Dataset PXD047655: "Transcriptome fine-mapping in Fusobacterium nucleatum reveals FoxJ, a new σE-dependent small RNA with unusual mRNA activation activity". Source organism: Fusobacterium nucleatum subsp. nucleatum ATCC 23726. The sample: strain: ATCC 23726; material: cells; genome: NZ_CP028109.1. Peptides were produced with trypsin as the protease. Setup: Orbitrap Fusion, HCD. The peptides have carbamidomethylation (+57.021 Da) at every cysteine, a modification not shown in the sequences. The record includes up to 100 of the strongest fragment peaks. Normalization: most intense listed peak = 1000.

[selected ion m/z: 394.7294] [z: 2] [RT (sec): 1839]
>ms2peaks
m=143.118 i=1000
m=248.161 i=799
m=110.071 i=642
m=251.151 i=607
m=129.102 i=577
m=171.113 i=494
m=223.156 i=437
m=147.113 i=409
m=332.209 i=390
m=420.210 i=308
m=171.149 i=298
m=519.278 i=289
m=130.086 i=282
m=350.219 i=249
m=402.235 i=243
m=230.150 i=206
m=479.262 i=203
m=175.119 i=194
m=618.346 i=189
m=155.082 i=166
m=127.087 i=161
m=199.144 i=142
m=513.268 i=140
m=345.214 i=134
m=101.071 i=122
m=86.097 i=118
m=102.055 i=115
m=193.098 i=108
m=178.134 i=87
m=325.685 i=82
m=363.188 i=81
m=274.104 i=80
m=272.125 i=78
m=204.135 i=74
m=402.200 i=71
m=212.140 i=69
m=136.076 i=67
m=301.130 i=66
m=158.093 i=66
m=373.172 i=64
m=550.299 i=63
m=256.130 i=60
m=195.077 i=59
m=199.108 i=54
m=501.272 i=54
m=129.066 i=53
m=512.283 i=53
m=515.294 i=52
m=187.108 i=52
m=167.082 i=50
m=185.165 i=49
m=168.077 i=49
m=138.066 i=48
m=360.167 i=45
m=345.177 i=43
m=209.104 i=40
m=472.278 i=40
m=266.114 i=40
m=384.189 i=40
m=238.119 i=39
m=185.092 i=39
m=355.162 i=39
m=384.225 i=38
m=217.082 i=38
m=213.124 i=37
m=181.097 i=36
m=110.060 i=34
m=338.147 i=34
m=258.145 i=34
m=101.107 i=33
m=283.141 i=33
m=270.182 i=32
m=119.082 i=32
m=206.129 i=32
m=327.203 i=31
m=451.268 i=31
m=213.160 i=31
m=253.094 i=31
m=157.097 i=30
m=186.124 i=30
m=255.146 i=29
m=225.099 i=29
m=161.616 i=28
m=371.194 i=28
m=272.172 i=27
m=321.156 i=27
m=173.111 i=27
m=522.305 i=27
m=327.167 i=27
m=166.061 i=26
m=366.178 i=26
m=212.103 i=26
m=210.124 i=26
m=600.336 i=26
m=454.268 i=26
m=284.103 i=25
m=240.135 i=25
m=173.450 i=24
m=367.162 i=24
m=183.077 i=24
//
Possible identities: {"AVVVGDTK": "firm, 99%"}
Theoretical neutral mass: 787.4440 Da
Mass error: +0.4 ppm
Organism: Fusobacterium nucleatum
Order taken from the database: A1-V2
Peak labels: 147.113 -> y1, 248.161 -> y2, 363.188 -> y3, 420.210 -> y4, 519.278 -> y5, 618.346 -> y6, 171.113 -> b2, 270.182 -> b3, 129.102 -> y1-H2O, 130.086 -> y1-NH3, 230.150 -> y2-H2O, 345.177 -> y3-H2O, 402.200 -> y4-H2O, 501.272 -> y5-H2O, 600.336 -> y6-H2O, 143.118 -> a2, 272.125 -> int. VGD, 274.104 -> int. GDT, 371.194 -> int. VVGD, 373.172 -> int. VGDT, 101.107 -> imm(K)